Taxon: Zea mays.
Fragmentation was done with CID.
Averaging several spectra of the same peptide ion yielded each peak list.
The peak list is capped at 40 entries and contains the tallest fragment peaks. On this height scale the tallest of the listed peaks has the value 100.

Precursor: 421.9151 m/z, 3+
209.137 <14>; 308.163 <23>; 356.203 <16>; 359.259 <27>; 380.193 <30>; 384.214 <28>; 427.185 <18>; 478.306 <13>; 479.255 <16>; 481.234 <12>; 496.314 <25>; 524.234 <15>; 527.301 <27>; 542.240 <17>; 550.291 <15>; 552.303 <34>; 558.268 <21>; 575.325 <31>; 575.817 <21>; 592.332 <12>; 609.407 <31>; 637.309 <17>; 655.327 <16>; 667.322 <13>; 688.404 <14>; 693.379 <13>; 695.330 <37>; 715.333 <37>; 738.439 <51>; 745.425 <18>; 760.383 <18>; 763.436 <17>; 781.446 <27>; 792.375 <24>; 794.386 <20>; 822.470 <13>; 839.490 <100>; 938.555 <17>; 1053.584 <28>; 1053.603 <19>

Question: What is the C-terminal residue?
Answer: Lysine, written K.

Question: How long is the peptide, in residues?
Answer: Number of residues: 11.

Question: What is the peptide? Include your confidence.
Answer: LPDVTELHVLK
Match confidence: 99%
Competing matches: none

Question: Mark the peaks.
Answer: 359.26: y3, 496.31: y4, 609.41: y5, 738.44: y6, 839.49: y7, 938.56: y8, 1053.60: y9, 527.30: y9(2+), 575.82: y10(2+), 384.21: y10(3+), 655.33: b6, 478.31: y4-H2O, 822.47: y7-NH3, 308.16: b3-H2O, 637.31: b6-H2O, 550.29: b10-H2O(2+), 380.19: ELH internal, 479.26: ELHV internal, 481.23: TELH internal, 542.24: PDVTE internal